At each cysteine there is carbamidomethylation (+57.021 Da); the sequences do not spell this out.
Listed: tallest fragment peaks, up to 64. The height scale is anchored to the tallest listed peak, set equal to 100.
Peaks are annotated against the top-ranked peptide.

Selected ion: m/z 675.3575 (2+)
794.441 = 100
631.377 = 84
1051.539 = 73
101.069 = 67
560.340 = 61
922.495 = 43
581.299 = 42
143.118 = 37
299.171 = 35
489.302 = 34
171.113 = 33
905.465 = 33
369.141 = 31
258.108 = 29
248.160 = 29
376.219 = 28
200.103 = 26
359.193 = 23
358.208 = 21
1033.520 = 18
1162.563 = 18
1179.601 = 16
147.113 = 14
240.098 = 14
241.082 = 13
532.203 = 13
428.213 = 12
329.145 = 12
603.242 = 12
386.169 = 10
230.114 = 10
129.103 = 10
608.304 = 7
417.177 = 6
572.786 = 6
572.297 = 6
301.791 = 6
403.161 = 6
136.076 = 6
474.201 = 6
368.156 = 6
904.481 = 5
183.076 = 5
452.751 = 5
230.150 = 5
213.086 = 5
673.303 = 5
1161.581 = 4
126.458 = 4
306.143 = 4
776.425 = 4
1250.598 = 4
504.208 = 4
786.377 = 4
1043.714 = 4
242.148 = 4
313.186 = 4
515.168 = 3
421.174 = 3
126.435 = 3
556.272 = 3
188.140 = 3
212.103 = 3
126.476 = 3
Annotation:
ion	m/z
y1-H2O	129.103
imm(Y)	136.076
a2	143.118
y1	147.113
b2	171.113
internal AQ	200.103
internal QT-H2O	212.103
internal QT	230.114
y2-H2O	230.150
internal QE-H2O	240.098
internal LQ	242.148
y2	248.160
internal QE	258.108
b3	299.171
internal YAA	306.143
internal ALQ	313.186
internal AQE	329.145
y3-H2O	358.208
y3-NH3	359.193
internal QEQ-H2O	368.156
y3	376.219
internal QEQ	386.169
internal EQY-H2O	403.161
internal EQY	421.174
b4	428.213
y8-H2O 2+	452.751
y4	489.302
b5	556.272
y5	560.340
y10-H2O 2+	581.299
y6	631.377
y7-H2O	776.425
y7	794.441
y8-H2O	904.481
y8-NH3	905.465
y8	922.495
y9	1051.539
y10-H2O	1161.581
y10-NH3	1162.563
y10	1179.601
Sequence: VAQEQYAALQTK
How sure: almost certain, 99%
Mods: none | Molecular formula: C59H96N16O20 | Theoretical neutral mass: 1348.6987 Da | Error: +1.3 ppm | Matched intensity: 79% | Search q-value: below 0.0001 | Protein: Kinesin motor domain-containing protein (SMACR_04212, A0A8S8ZIR7) | Species: Sordaria macrospora | Observed mass: 1348.700 Da | Order not fixed by the main ion series: V1-A2

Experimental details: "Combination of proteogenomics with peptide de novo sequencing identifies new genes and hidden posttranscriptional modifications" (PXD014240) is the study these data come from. The sample material stems from Sordaria macrospora. Experimental condition: strain: R19027 (wild type); genotype: wild type; genome: PRJNA391581; material: mycelium; time: 7 days; medium: BMM liquid medium; method: trypsin digestion, pH 8. The proteins had been digested by trypsin.